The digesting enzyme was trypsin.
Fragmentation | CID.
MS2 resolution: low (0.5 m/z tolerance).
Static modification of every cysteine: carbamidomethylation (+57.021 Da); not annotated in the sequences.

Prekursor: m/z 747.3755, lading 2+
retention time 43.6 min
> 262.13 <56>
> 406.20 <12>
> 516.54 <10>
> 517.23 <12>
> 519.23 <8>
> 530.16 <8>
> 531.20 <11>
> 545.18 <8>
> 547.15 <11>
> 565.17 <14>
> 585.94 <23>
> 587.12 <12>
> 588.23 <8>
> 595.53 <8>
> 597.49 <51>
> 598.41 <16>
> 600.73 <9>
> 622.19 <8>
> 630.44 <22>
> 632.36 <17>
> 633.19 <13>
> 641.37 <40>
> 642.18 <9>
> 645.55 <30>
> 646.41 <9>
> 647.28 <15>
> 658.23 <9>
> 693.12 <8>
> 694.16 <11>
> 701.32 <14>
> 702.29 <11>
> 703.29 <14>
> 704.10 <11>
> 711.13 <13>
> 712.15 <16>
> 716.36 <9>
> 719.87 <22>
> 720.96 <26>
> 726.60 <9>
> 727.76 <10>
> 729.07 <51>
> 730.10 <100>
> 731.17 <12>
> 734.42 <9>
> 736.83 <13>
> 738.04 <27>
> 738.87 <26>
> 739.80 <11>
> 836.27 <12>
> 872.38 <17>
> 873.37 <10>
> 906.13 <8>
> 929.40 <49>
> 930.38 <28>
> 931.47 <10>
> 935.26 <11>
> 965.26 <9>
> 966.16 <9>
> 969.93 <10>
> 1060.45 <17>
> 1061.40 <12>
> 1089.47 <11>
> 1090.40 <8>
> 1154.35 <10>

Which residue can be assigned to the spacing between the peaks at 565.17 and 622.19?
A gap of 57.02 fits glycine (G), residue mass 57.02.

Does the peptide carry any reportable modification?
No, none.

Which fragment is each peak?
406.20 (y4); 519.23 (y5 +L); 647.28 (y7 +GA); 872.38 (y9 +PQ); 929.40 (y10 +G); 1060.45 (y11 +M); 630.44 (y13^2 +AQ); 565.17 (b5); 622.19 (b6 +G); 547.15 (b5-18); 701.32 (b7-18); 873.37 (y9 iso1); 930.38 (y10 iso1); 1061.40 (y11 iso1)

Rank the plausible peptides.
SFAQMGPQGALSATK (very strong, 99%)

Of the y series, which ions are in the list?
y4, y5, y7, y9, y10, y11 and y13.

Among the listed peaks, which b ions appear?
b5 and b6.

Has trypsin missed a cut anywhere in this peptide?
It has none.

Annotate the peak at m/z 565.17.
m/z 565.17 corresponds to b5, i.e. the first 5 residues (SFAQM), charge 1+.